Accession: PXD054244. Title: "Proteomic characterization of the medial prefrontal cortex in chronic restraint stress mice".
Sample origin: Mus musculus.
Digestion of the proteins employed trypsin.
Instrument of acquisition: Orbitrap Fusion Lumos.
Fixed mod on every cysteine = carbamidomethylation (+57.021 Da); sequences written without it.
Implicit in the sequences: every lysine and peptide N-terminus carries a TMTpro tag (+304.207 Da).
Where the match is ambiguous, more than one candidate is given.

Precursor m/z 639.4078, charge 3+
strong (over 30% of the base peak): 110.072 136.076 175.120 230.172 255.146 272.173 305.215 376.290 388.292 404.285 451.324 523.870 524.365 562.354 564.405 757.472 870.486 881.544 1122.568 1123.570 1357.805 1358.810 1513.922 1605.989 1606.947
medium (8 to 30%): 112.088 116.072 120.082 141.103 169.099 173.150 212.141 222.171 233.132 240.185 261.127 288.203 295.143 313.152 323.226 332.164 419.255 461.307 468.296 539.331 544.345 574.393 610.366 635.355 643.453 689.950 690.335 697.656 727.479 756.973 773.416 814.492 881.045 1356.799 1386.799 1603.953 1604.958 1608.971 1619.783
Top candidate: VPLKPYAAPVPR
Confidence in the match: confident
Modified residues: only the fixed ones | Chemical formula: C79[13C]14H152N18[15N]4O20 | Matched intensity: 33% | Cleavages seen: 7 of 11 | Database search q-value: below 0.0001 | Protein match: Misshapen-like kinase 1 (Mink1, Q9JM52) | Position in protein: 589-600 | Protein's organism: Mus musculus | Neutral mass: 1915.202 Da | Residues whose order the peaks leave open: P2-K4, P5-Y6, P9-V10
Interpreted peaks:
175.120,y1
272.173,y2
468.296,y4
539.331,y5
610.366,y6
870.486,y8
756.973,y11(2+)
404.285,b1
523.870,b4(2+)
255.146,y2-17
376.290,a1
332.164,PYA internal
643.453,PLK internal
112.088,imm. R-17
136.076,imm. Y
305.215,whole tag